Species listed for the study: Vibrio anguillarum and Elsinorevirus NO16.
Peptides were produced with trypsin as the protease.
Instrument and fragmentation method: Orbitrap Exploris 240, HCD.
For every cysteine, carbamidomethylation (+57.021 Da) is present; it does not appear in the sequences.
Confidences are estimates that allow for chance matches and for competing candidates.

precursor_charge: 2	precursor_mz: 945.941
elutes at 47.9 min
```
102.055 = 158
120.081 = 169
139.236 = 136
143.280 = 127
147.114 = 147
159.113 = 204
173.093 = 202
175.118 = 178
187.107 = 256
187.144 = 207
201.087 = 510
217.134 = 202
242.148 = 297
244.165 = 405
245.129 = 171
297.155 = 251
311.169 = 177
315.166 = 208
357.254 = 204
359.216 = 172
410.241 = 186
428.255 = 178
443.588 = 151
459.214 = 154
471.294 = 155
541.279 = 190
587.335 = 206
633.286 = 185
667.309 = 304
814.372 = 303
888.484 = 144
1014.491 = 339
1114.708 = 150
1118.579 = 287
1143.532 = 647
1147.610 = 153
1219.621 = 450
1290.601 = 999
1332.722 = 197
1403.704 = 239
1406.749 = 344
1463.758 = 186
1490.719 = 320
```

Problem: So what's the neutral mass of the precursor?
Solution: 1889.867 Da. Working: subtract the proton mass 1.00728 from the m/z, then multiply by 2.

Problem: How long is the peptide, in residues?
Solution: A total of 16 residues.

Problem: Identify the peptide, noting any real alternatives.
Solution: EAAESLFESLFFSEER, confident, 99%

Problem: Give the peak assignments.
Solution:
102.055: a1
120.081: immonium F
173.093: a2
175.118: y1
201.087: b2
667.309: y5
814.372: y6
1014.491: y8
1143.532: y9
1290.601: y10
1490.719: y12

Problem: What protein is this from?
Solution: DNA-directed RNA polymerase subunit beta (rpoB, A0A1Q1L9C9, Vibrio anguillarum), residues 379 to 394.